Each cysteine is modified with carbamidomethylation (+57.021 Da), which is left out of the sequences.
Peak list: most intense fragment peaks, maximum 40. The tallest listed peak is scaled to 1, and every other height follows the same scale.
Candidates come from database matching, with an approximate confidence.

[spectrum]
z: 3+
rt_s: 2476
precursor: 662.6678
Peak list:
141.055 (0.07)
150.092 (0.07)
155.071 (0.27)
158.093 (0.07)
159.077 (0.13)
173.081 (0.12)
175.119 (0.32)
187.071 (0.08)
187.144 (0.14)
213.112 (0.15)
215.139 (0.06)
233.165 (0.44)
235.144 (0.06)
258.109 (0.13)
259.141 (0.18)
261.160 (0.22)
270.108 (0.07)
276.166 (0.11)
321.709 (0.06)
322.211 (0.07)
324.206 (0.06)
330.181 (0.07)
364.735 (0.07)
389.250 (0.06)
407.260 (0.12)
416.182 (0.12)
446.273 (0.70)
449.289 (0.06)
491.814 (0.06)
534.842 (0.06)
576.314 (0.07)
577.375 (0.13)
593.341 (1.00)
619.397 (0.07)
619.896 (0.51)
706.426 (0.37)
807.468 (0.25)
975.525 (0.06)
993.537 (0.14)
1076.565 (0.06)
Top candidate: IFSAQESETGETLFGLTR, probability 0.99
Mass error: +3.7 ppm
Bond coverage: 9 of 17
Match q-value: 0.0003
From protein: Inositol methyltransferase (LOC100812768, G9I8U0)
Taxon: Glycine max
Measured neutral mass: 1984.982 Da
Residues the ladder does not order: I1-F2, S3-T9, G10-E11
Assignments: 593.341 -> y5, 446.273 -> y4, 233.165 -> a2, 706.426 -> y6, 175.119 -> y1, 807.468 -> y7, 261.160 -> b2, 259.141 -> y2-NH3, 187.144 -> TL-CO internal, 993.537 -> y9, 258.109 -> QE internal, 159.077 -> SA internal, 276.166 -> y2, 187.071 -> GE internal, 158.093 -> y1-NH3, 576.314 -> y5-NH3, 330.181 -> b3-H2O, 1076.565 -> y10-H2O, 389.250 -> y3, 975.525 -> y9-H2O, 215.139 -> TL internal

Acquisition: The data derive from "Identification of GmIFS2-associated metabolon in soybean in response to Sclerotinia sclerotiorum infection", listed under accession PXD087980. organism=Glycine max. The protease here was trypsin. Mass spectrometer: Q Exactive.